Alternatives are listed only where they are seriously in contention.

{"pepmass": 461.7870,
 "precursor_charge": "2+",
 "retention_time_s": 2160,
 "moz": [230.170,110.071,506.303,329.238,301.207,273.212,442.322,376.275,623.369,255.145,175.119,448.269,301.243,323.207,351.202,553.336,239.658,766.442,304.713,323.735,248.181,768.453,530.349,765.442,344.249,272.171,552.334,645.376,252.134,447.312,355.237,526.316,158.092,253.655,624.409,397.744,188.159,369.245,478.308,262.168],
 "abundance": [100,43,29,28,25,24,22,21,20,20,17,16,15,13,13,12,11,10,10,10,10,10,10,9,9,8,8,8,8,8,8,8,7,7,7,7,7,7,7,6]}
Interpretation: (tmt)-APPGVPR
How sure: 0.95
PTMs: a TMT 6/10/11-plex tag on the N-terminus
Formula: C39[13C]4H72N11[15N]O10
Theoretical neutral mass: 921.5599 Da
Error: -0.5 ppm
Explained intensity: 34%
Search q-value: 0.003
Species: Mus musculus
Measured neutral mass: 921.559 Da
Order not shown by the fragments: P2-G4
Assigned peaks: 158.092 [y1-NH3] | 175.119 [y1] | 230.170 [tag ion] | 255.145 [y2-NH3] | 272.171 [y2] | 273.212 [a1] | 301.207 [b1] | 552.334 [b4]

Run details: Sample from Mus musculus. The sample: strain: C57BL/6J background; material: hippocampus; time: postnatal day 20; extract: total proteome (phospho-enrichment flow-through), high-pH reversed-phase fraction; tmt mix: 5 control and 5 Ndr1/2 double knockout hippocampi; fraction: high-pH fraction 4. Cleaved with trypsin. Mass spectrometer: Orbitrap Eclipse. Fragmentation method: HCD.